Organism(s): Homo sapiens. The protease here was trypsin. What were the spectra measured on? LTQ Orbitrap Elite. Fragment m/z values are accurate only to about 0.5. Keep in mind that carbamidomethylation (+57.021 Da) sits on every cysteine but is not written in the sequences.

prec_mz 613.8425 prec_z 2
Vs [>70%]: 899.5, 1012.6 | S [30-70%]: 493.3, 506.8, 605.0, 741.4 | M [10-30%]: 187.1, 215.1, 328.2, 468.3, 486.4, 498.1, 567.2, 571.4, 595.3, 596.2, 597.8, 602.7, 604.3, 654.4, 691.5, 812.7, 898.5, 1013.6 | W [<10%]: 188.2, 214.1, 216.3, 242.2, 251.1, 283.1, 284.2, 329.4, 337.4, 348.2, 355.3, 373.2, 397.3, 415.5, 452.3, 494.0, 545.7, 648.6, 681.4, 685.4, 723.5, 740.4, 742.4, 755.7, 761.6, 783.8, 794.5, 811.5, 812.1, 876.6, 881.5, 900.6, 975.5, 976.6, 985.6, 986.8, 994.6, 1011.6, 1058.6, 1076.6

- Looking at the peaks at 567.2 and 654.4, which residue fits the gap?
  The spacing comes out at 87.2. That corresponds to serine (S), residue mass 87.0.

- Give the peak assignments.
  {"y4": 452.3, "y5 +D": 567.2, "y6 +S": 654.4, "y7 +S": 741.4, "y8 +A": 812.7, "y9 +S": 899.5, "y10 +I": 1012.6, "y10^2+": 506.8, "b2 +TL": 215.1, "b3 +I": 328.2, "b4 +S": 415.5, "b5 +A": 486.4, "b9": 876.6, "b11 +TV": 1076.6, "y7-H2O": 723.5, "y8-H2O": 794.5, "y9-H2O": 881.5, "y10-H2O": 994.6, "b4-H2O": 397.3, "b5-H2O": 468.3, "b11-H2O": 1058.6, "a2": 187.1, "precursor-H2O^2+": 605.0, "y7 M+1": 742.4, "y9 M+1": 900.6, "y10 M+1": 1013.6}

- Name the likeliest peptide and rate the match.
  TLISASSDTTVK[+4.0251] (confidence 99%)